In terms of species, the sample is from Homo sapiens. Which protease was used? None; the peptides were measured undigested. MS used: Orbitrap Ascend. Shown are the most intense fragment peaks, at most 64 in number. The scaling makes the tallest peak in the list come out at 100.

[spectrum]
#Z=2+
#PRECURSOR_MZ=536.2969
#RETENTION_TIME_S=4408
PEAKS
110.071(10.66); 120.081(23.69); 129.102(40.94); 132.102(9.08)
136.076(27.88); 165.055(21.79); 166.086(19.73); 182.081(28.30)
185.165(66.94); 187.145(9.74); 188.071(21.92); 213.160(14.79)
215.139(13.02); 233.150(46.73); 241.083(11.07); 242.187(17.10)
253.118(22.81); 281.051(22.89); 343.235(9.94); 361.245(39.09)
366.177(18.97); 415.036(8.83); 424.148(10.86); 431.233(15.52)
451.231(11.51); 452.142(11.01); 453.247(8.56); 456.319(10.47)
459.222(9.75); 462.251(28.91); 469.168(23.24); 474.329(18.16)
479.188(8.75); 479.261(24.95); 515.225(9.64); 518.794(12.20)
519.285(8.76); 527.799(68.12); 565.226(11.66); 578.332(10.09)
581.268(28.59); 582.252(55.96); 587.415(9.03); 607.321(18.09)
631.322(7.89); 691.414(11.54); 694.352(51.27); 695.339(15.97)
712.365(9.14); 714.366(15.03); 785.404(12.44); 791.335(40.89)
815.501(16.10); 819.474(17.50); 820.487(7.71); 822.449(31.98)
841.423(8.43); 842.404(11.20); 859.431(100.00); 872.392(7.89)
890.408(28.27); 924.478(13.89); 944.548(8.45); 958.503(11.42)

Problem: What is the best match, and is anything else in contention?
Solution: LVVEHIQSF, firm

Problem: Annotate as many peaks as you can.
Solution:
| m/z | ion |
|---|---|
| 110.07 | immonium H |
| 120.08 | immonium F |
| 166.09 | y1 |
| 185.17 | a2 |
| 213.16 | b2 |
| 253.12 | y2 |
| 366.18 | internal VEH |
| 479.26 | internal VEHI |
| 578.33 | b5 |
| 631.32 | y5 |
| 691.41 | b6 |
| 819.47 | b7 |
| 841.42 | y7-H2O |
| 842.40 | y7-NH3 |
| 859.43 | y7 |
| 958.50 | y8 |
Likely interfering peptide: QENNLLKTL (2+, m/z 536.80): y1 132.10, y2 233.15, y3 361.25, y4 474.33, y5 587.42, b6 712.37, y7 815.50, y8 944.55